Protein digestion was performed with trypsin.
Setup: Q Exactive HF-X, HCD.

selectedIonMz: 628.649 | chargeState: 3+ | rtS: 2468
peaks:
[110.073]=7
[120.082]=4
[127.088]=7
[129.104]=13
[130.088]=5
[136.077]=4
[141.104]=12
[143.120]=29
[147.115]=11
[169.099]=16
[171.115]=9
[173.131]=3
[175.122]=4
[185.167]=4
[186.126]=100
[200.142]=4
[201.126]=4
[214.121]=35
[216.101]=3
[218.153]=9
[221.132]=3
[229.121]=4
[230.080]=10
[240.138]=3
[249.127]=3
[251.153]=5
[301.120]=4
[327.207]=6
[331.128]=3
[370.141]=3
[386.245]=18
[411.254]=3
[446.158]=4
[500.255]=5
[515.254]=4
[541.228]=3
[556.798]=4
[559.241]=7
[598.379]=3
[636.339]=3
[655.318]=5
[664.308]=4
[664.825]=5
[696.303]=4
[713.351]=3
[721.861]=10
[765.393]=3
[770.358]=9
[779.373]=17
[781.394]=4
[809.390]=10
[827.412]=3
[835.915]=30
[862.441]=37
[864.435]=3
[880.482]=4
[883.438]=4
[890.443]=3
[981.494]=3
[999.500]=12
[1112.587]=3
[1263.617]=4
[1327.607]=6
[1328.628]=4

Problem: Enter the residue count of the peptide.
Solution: 17 residues long.

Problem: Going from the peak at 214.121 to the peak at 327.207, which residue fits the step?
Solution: It works out to 113.086, which fits leucine or isoleucine (L/I) (residue mass 113.084).

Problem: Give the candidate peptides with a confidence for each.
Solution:
- NVLDNTDIHPESYPAAK - 99%

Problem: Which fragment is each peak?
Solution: 147.115 (y1), 218.153 (y2), 386.245 (y4), 636.339 (y6), 765.393 (y7), 862.441 (y8), 999.500 (y9), 500.255 (y9^2+), 1112.587 (y10), 556.798 (y10^2+), 721.861 (y13^2+), 779.373 (y14^2+), 835.915 (y15^2+), 214.121 (b2), 327.207 (b3), 129.104 (y1-18), 130.088 (y1-17), 200.142 (y2-18), 201.126 (y2-17), 981.494 (y9-18), 713.351 (y13-17^2+), 186.126 (a2), 141.104 (internal PA-28), 169.099 (internal PA), 216.101 (internal NT), 229.121 (internal LD), 230.080 (internal DN), 240.138 (internal PAA), 251.153 (internal IH), 331.128 (internal DNT), 446.158 (internal DNTD), 110.073 (immonium H), 136.077 (immonium Y)
Likely co-fragmented peptide: AVDNASIDGDKVPEAM(ox)IDEDVHR/4 at m/z 628.80, with 171.115 (b2), 175.122 (y1), 411.254 (y3), 770.358 (y6), 883.438 (y7), 1327.607 (y11)